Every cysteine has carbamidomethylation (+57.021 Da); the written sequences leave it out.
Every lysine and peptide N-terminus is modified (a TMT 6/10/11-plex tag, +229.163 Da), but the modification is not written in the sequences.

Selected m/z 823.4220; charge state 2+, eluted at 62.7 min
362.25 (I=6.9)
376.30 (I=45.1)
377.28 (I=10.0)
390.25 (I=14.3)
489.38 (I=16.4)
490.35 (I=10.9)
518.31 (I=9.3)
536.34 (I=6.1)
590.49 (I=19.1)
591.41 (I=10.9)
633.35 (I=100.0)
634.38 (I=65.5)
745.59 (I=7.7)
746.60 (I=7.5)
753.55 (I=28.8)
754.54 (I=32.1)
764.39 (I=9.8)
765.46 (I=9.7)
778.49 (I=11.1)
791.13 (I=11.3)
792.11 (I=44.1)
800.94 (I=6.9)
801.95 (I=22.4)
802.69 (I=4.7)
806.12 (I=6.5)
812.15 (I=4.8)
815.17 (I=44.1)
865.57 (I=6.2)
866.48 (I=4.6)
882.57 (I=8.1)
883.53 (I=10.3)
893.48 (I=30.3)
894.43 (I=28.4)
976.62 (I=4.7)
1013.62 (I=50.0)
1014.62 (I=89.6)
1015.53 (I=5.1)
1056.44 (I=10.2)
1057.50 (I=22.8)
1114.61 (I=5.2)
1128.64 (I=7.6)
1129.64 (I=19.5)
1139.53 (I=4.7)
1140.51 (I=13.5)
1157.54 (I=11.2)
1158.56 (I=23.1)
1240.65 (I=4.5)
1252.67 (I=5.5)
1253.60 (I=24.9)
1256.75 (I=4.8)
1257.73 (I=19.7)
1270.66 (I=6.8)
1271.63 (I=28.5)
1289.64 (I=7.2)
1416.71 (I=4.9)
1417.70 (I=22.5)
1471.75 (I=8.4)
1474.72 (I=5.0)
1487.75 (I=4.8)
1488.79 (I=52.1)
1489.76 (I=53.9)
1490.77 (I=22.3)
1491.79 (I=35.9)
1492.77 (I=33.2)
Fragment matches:
376.30  y1 +K
489.38  y2 +I
590.49  y3 +T
753.55  y4 +Y
882.57  y5 +E
1013.62  y6 +M
1128.64  y7 +D
1256.75  y8 +Q
390.25  b1 +C
518.31  b2 +Q
633.35  b3 +D
764.39  b4 +M
893.48  b5 +E
1056.44  b6 +Y
1157.54  b7 +T
1270.66  b8 +I
865.57  y5-NH3
1139.53  b7-H2O
1140.51  b7-NH3
1252.67  b8-H2O
1253.60  b8-NH3
362.25  a1
377.28  y1 iso1
Rank 1: CQDMEYTIK (confidence 0.99)
Modifications: only the fixed ones
Theoretical neutral mass: 1644.8257 Da
Mass error: +2.3 ppm
Intensity explained: 35%
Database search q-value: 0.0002
Organism: Homo sapiens

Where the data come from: This sample is of Homo sapiens origin. Digestion: trypsin. Precursors were fragmented using CID; instrument: Orbitrap Fusion Lumos. Fragment m/z values are accurate only to about 0.5.